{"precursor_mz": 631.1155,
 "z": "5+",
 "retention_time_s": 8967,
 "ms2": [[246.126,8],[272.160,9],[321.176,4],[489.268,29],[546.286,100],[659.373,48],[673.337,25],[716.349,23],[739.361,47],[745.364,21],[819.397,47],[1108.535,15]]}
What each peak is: 272.160 (b3) | 321.176 (y3) | 489.268 (y5) | 546.286 (y6) | 659.373 (y7) | 673.337 (b19 3+) | 716.349 (b20 3+) | 745.364 (b21 3+) | 819.397 (y8) | 1108.535 (b21-H2O 2+)
Putative peptide: TVAVHSTADRELMHLGLADESVC[+57.0215]IGPASSK - 0.90
Chemical formula: C132H219N39O46S2
Calculated mass: 3150.5438 Da
Intensity explained: 85%
Bonds covered: 9 of 29
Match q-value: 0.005
Protein: Biotin carboxylase (accC, Q88QD6)
Residues: 31-60
Observed mass: 3150.541 Da

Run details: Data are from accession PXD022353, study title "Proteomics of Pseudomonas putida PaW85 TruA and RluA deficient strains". Sample species: Pseudomonas putida KT2440. The sample: strain: PaW85 (KT2440 isogenic); material: whole cells; genotype: truA deletion; medium: M9 glucose + casamino acids; time: mid-log phase. The sample was digested using trypsin. Acquisition instrument: LTQ Orbitrap XL.